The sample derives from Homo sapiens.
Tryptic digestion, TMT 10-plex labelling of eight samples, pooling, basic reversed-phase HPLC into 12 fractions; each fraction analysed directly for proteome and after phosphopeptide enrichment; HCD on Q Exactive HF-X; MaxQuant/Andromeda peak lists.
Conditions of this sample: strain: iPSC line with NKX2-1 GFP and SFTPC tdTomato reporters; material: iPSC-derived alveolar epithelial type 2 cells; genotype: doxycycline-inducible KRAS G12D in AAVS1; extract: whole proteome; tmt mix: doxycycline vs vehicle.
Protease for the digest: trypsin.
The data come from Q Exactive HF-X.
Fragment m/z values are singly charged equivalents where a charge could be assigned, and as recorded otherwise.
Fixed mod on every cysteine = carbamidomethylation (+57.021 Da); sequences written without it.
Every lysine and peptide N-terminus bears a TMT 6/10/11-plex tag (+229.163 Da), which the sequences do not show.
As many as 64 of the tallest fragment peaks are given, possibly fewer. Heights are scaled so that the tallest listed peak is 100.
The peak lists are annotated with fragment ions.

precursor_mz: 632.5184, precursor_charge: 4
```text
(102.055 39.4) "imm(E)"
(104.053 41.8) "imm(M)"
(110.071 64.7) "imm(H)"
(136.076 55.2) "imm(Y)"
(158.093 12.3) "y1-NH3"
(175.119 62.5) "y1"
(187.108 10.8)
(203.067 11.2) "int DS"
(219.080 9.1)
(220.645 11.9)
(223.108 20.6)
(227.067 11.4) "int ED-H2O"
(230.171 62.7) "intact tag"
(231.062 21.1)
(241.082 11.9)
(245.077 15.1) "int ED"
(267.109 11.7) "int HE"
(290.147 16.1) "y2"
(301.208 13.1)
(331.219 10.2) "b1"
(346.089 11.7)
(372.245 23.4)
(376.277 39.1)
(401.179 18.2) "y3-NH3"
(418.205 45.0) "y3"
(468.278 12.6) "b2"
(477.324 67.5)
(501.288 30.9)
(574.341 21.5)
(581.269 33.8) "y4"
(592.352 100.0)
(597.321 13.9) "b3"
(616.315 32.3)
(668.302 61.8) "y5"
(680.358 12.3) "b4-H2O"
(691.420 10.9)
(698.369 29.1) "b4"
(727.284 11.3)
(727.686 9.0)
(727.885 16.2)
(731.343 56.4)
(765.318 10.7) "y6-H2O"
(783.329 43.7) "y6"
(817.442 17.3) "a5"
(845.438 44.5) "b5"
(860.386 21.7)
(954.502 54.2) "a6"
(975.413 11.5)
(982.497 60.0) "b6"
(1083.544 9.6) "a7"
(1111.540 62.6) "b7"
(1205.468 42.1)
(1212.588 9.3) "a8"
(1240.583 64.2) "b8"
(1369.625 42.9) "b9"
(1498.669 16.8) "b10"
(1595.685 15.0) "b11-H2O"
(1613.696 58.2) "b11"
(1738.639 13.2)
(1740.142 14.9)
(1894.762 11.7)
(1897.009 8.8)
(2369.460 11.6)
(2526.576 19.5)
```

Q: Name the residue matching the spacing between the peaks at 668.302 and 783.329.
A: The observed gap, 115.027, agrees with the residue mass of aspartate (D), 115.027.

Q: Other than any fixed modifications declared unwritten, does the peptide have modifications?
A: Modifications to report: none.

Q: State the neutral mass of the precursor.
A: The expression (m/z − 1.00728) × 4 evaluates to 2526.044 Da.

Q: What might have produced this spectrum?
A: THETFHEEEEDMDSYQDR - confident, 99%

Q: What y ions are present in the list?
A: y1, y2, y3, y4, y5 and y6.

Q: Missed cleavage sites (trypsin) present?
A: There are none.

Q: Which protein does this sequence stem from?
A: Kinesin-like protein KIF13B (KIF13B, Q9NQT8), residues 1069 to 1086.

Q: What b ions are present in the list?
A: b1, b2, b3, b4, b5, b6, b7, b8, b9, b10 and b11.